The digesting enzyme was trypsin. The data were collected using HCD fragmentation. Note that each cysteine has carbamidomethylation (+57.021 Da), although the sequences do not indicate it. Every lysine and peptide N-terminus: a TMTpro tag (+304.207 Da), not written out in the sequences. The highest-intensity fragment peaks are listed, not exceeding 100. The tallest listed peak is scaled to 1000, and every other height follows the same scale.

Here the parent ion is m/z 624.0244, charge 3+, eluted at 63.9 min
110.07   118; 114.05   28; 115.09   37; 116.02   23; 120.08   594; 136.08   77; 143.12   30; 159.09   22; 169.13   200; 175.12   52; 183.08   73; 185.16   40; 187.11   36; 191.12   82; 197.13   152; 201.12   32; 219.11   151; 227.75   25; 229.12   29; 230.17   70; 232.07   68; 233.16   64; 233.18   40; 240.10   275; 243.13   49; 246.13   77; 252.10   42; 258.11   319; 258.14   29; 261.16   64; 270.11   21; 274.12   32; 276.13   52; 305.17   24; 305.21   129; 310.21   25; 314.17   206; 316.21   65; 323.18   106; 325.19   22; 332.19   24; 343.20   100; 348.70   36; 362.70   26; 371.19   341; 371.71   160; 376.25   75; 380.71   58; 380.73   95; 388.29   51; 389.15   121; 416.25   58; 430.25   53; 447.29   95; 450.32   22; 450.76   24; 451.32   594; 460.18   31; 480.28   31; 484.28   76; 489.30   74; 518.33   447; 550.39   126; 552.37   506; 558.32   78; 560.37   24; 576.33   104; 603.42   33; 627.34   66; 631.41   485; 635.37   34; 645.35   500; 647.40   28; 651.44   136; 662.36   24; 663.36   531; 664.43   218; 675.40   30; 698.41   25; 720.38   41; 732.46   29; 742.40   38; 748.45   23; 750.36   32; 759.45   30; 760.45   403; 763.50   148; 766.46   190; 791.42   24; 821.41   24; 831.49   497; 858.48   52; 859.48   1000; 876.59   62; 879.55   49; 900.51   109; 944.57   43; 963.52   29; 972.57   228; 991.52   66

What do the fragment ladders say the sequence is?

Precursor m/z = 624.0244, charge = 3+, neutral mass = 1869.051 Da.

y ions, from the C-terminus, starting at water plus a proton (19.018):
y1 451.32: +432.30 = K(+304.21)
y2 552.37: +101.05 = T
y3 651.44: +99.07 = V
y4 766.46: +115.02 = D
y5 879.55: +113.09 = L/I
From the last y ion to the whole peptide (MH+): 990.51 = residues not identified by this step

The b ions, taken from the N-terminus, build up from a proton (1.007):
b1 376.25: +375.24 = A with the terminal +304.21
b2 447.29: +71.04 = A
b3 518.33: +71.04 = A
b4 631.41: +113.08 = L/I
b5 760.45: +129.04 = E
b6 831.49: +71.04 = A
b7 991.52: +160.03 = C(+57.02)

Sequence matched: AAALEACLDVTK (theoretical mass 1869.053 Da). Telling L from I takes more than these masses.

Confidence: almost certain, 99%
Explained peaks:
mz,ion
451.32,y1
552.37,y2
831.49,b6
631.41,b4
518.33,b3
760.45,b5
766.46,y4
651.44,y3
305.21,cleaved tag
389.15,internal CLD
447.29,b2
376.25,b1
991.52,b7
879.55,y5
603.42,a4
460.18,internal ACLD
963.52,a7
748.45,y4-18